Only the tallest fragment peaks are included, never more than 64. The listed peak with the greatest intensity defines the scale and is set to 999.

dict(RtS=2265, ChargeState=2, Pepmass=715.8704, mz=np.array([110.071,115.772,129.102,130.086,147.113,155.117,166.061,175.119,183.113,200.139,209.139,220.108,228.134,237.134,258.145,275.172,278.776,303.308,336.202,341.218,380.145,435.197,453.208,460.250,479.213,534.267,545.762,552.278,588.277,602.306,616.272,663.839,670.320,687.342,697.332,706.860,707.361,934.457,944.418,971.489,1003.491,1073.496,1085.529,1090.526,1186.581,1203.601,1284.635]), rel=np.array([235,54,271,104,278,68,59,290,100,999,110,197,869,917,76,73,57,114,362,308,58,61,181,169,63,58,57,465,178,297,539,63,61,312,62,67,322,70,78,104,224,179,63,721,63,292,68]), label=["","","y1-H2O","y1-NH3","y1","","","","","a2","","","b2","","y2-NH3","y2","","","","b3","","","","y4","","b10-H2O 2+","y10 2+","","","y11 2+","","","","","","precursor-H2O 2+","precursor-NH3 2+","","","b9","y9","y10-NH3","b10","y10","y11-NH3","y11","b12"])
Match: NLLSSANRDNAQK (0.99)
Formula: C57H99N21O22
Calculated mass: 1429.7274 Da
Mass error: -0.8 ppm
Backbone bonds with an ion: 7 of 12
From protein: Matrilin-3 (MATN3, A0A2B4SV97)
Position in protein: 123-135
Species: Stylophora pistillata
Measured neutral mass: 1429.726 Da

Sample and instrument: Digestion protease: trypsin. Measurements were performed with Q Exactive HF as the instrument.